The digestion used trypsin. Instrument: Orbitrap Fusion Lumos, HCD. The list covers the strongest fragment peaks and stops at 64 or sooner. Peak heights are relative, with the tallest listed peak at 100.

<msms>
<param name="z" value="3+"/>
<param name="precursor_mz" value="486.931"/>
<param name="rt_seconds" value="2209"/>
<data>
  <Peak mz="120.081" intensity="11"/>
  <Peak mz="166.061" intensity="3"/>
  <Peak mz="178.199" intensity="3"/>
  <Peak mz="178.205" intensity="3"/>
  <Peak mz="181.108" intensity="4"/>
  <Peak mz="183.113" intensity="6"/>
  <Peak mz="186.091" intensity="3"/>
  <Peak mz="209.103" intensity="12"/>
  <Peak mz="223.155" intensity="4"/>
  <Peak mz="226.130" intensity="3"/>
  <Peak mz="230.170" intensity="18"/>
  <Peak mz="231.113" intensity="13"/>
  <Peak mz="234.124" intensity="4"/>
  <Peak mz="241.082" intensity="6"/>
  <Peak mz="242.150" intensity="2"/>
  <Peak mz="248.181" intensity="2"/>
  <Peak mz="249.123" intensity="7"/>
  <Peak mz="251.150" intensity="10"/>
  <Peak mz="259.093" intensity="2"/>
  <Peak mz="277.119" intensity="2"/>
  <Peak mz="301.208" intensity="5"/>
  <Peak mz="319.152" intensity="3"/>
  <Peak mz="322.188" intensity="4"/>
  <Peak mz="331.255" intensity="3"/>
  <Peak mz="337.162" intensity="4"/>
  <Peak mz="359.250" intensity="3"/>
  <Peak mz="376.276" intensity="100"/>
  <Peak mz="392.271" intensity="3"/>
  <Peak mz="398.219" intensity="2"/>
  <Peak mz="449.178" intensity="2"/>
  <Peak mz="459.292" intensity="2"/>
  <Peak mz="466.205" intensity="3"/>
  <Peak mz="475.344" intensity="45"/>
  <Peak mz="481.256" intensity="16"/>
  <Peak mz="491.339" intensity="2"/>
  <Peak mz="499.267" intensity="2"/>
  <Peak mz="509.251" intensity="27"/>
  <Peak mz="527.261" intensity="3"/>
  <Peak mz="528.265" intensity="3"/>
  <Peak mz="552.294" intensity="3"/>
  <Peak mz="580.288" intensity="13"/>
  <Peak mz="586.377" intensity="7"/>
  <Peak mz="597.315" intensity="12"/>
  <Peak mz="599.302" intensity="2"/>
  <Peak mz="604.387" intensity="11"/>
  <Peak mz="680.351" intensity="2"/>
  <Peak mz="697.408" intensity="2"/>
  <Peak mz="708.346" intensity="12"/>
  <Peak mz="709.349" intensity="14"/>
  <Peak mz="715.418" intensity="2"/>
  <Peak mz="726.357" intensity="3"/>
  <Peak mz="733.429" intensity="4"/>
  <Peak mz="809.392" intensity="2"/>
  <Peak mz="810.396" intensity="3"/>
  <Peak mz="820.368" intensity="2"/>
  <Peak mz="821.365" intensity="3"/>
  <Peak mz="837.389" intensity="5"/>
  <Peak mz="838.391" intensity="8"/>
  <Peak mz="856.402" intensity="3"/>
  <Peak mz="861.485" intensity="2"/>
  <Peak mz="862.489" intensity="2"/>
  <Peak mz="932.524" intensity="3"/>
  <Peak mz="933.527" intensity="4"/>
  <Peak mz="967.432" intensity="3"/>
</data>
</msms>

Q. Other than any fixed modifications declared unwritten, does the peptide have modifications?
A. Yes, report a TMT 6/10/11-plex tag on K10.

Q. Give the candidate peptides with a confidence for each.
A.
- EFLHAQEEVK(+229.16) (prob. 99%)

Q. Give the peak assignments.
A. y1+ = 376.276 | y2+ = 475.344 | y3+ = 604.387 | y4+ = 733.429 | y5+ = 861.485 | y6+ = 932.524 | b2+ = 277.119 | b4+ = 527.261 | b6+ = 726.357 | y1-NH3+ = 359.250 | y3-H2O+ = 586.377 | y4-H2O+ = 715.418 | b4-H2O+ = 509.251 | b5-H2O+ = 580.288 | b6-H2O+ = 708.346 | b7-H2O+ = 837.389 | a2+ = 249.123 | a4+ = 499.267 | precursor-NH3+++ = 481.256 | internal HA-CO = 181.108 | internal HA = 209.103 | internal LH-CO = 223.155 | internal EE-H2O = 241.082 | internal LH = 251.150 | internal EE = 259.093 | internal LHA = 322.188 | internal HAQ = 337.162 | internal FLH = 398.219 | internal HAQE = 466.205 | F immonium = 120.081 | cleaved tag = 230.170 | y5+ isotope = 862.489 | y6+ isotope = 933.527

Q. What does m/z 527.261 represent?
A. m/z 527.261 corresponds to b4+, i.e. the first 4 residues (EFLH), charge 1+.

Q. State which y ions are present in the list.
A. y1, y2, y3, y4, y5 and y6.